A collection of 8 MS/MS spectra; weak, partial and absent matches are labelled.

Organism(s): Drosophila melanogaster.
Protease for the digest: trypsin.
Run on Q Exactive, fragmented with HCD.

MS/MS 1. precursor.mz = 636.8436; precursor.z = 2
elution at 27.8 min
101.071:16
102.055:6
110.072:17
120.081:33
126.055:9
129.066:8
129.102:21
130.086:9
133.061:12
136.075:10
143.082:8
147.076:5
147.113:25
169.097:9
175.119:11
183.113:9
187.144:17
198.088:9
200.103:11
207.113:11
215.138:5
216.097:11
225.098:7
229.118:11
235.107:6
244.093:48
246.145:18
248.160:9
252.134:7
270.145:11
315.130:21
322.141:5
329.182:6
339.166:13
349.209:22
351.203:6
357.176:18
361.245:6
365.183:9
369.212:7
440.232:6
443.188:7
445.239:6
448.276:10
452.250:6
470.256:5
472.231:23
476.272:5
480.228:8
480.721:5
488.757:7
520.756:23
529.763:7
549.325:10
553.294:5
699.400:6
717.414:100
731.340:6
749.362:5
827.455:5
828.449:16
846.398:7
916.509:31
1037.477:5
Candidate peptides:
#1 LN[Deamidated]QAQPATVTTK (0.99)
Assigned peaks:
immonium Q	101.071
y_1-H2O	129.102
y_1-NH3	130.086
y_1	147.113
b_2	229.118
y_2	248.160
PAT-H2O internal	252.134
PAT internal	270.145
N[Deamidated]QA internal	315.130
a_3	329.182
b_3-H2O	339.166
y_3	349.209
b_3	357.176
PATV internal	369.212
N[Deamidated]QAQ internal	443.188
y_4	448.276
y_5	549.325
y_7-H2O	699.400
y_7	717.414
y_8-H2O	827.455
y_8-NH3	828.449
y_9	916.509

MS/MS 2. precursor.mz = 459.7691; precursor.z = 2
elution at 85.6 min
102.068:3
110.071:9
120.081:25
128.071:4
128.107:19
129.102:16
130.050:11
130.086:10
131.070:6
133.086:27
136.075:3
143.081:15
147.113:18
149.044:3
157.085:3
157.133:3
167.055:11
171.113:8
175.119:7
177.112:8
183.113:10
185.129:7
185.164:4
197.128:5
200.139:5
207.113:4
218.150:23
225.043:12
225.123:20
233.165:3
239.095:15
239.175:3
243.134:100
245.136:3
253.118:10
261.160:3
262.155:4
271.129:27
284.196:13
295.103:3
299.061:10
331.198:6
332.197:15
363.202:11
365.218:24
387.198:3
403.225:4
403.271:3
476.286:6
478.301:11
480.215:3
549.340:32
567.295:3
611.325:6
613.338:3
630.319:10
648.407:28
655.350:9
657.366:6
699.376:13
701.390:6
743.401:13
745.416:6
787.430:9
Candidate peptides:
#1 [Acetyl]-DLVALFAK (0.80)
Assigned peaks:
immonium F	120.081
y_1-H2O	129.102
a_1	130.050
y_1-NH3	130.086
y_1	147.113
AL-CO internal	157.133
VA internal	171.113
AL internal	185.129
y_2-H2O	200.139
y_2	218.150
LF-CO internal	233.165
a_2	243.134
b_2-H2O	253.118
LF internal	261.160
b_2	271.129
LVA internal	284.196
ALF internal	332.197
y_3	365.218
y_4	478.301
y_5	549.340
y_6	648.407
b_6	701.390

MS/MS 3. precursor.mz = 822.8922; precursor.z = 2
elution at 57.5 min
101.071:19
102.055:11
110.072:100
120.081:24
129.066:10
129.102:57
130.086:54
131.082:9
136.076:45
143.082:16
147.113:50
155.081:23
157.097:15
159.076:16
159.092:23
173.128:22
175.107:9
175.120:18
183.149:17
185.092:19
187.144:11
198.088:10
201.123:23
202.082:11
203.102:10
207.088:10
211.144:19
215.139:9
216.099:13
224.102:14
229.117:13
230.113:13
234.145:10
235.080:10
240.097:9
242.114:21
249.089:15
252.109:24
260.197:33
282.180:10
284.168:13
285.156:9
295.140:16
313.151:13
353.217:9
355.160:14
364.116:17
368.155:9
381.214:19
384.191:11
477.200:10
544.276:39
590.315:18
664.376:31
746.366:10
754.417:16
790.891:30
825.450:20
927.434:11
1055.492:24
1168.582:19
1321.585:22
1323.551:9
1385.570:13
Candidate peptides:
#1 M[Oxidation]TDIITNEVSGADLK plus a sodium ion in place of a proton (+21.982 Da), site not determined (0.90)
Assigned peaks:
y_1-H2O	129.102
y_1-NH3	130.086
y_1	147.113
b_2-CH4SO	185.092
SGA-H2O internal	198.088
SGA internal	216.099
b_2	249.089
y_2	260.197
b_3	364.116
b_4	477.200
y_6	590.315
prec-CH4SO(2+)	790.891
y_10	1055.492
y_11	1168.582
b_13-CH4SO	1321.585
b_13	1385.570

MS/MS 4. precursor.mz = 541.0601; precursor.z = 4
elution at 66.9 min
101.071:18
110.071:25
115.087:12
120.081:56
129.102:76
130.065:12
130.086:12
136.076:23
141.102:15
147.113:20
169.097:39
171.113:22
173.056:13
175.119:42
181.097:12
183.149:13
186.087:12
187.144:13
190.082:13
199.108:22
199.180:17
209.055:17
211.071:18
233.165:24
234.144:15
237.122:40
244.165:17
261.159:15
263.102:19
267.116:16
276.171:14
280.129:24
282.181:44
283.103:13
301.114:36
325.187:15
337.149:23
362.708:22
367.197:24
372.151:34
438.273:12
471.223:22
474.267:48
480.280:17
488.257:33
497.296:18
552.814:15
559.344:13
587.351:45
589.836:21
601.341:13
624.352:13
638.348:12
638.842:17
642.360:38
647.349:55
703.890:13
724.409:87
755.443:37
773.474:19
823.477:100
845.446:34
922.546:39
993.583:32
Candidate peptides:
#1 FKPTPALLN[Deamidated]GQAVVHLGLER (0.90)
Assigned peaks:
immonium Q	101.071
immonium H	110.071
immonium F	120.081
PA-CO internal	141.102
PA internal	169.097
AV internal	171.113
N[Deamidated]G internal	173.056
y_1	175.119
PT-H2O internal	181.097
GQ internal	186.087
PT internal	199.108
b_2	276.171
PAL internal	282.181
N[Deamidated]GQ internal	301.114
y_6(2+)	362.708
PTPA internal	367.197
N[Deamidated]GQA internal	372.151
b_4	474.267
PTPAL internal	480.280
y_9(2+)	497.296
y_10-NH3(2+)	552.814
y_5	587.351
y_11(2+)	589.836
b_6-H2O	624.352
y_12-H2O(2+)	638.348
y_12-NH3(2+)	638.842
b_6	642.360
y_12(2+)	647.349
y_13(2+)	703.890
y_6	724.409
b_7	755.443
y_7	823.477
y_8	922.546
y_9	993.583

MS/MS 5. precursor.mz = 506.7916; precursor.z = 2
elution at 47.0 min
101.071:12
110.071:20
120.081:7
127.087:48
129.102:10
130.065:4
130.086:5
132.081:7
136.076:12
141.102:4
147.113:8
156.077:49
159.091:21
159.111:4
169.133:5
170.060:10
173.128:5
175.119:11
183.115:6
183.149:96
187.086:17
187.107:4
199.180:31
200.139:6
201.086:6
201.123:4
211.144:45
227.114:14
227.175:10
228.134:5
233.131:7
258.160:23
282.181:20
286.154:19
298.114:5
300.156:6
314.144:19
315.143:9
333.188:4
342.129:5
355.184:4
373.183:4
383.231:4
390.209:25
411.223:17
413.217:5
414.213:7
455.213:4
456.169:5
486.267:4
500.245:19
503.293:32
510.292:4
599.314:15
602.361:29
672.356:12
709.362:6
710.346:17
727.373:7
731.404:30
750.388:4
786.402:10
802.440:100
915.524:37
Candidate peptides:
#1 PLAEVLGTGR (0.99)
Assigned peaks:
y_1	175.119
a_2	183.149
AE internal	201.086
b_2	211.144
b_3	282.181
AEV internal	300.156
y_3	333.188
y_4-NH3	373.183
a_4	383.231
y_4	390.209
b_4	411.223
y_5-NH3	486.267
y_5	503.293
b_5	510.292
y_6	602.361
y_7	731.404
y_8	802.440
y_9	915.524

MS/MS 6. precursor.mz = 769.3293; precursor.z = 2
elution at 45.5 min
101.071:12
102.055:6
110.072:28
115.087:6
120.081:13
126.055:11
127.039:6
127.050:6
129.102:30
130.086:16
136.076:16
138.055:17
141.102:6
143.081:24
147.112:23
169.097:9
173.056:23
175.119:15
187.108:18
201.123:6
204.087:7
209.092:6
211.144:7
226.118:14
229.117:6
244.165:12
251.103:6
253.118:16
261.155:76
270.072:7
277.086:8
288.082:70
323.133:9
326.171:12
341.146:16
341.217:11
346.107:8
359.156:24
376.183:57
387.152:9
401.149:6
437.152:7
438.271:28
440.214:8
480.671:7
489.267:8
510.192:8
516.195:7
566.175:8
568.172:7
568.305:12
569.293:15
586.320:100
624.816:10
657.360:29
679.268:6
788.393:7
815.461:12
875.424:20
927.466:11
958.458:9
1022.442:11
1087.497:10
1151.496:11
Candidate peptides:
#1 GDDVEM[Oxidation]SMAPLN[Deamidated]NK (0.90)
#2 GDDVEM[Oxidation]SMAPLNN[Deamidated]K (0.05)
Assigned peaks (top candidate):
immonium E	102.055
y_1-H2O	129.102
y_1-NH3	130.086
AP-CO internal	141.102
y_1	147.112
AP internal	169.097
b_2	173.056
VE-CO internal	201.123
PL internal	211.144
VE internal	229.117
y_2	261.155
b_3-H2O	270.072
EM[Oxidation] internal	277.086
b_3	288.082
PLN[Deamidated] internal	326.171
y_3-NH3	359.156
y_3	376.183
b_4	387.152
M[Oxidation]SMA internal	437.152
PLN[Deamidated]N internal	440.214
y_4	489.267
b_5	516.195
y_5-NH3	569.293
y_5	586.320
y_6	657.360
y_7	788.393
y_8	875.424
y_10	1151.496

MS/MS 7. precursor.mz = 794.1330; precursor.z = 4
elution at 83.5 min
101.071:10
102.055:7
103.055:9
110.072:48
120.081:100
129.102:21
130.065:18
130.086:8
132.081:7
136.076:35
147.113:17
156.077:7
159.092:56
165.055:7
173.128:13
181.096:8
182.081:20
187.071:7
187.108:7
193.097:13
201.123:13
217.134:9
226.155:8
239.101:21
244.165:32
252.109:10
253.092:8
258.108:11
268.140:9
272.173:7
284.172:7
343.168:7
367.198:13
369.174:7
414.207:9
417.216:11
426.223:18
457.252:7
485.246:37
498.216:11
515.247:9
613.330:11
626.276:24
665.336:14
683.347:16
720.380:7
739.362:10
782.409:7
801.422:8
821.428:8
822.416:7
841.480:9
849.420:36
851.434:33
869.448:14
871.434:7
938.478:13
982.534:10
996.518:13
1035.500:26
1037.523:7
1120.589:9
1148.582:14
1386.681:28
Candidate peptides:
#1 TTVAIPADSDTSVAEPTVYEYTQ[Deamidated]TM[Oxidation]QLPK (0.25)
#2 TTVAIPADSDTSVAEPTVYEYTQTM[Oxidation]QLPK via the M+1 peak (0.10)
#3 TTVAIPADSDTSVAEPTVYEYTQTM[Oxidation]Q[Deamidated]LPK (0.10)
Assigned peaks (top candidate):
immonium Q	101.071
immonium E	102.055
y_1-H2O	129.102
y_1-NH3	130.086
immonium Y	136.076
y_1	147.113
y_2-H2O	226.155
y_2	244.165
y_6(2+)	367.198
y_14-H2O(2+)	849.420

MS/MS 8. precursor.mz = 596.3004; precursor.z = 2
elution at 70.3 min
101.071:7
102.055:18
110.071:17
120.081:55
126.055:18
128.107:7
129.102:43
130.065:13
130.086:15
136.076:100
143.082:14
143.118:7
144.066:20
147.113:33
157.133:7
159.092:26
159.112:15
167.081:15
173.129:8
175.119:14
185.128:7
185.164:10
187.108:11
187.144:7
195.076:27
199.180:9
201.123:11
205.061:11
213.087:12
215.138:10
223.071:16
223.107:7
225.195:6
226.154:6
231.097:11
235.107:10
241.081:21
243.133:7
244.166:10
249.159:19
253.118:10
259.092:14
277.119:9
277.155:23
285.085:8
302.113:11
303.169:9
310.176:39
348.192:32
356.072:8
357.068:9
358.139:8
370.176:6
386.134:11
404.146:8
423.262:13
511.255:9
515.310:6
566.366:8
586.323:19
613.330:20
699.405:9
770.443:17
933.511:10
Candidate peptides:
#1 [Acetyl]-ESYAIYIYK (0.85)
Assigned peaks:
immonium E	102.055
y_1-H2O	129.102
y_1-NH3	130.086
immonium Y	136.076
a_1	144.066
y_1	147.113
a_2	231.097
b_2-H2O	241.081
b_2	259.092
y_2	310.176
YAI internal	348.192
b_3-H2O	404.146
y_3	423.262
YAIY internal	511.255
y_4	586.323
y_5	699.405
y_6	770.443
y_7	933.511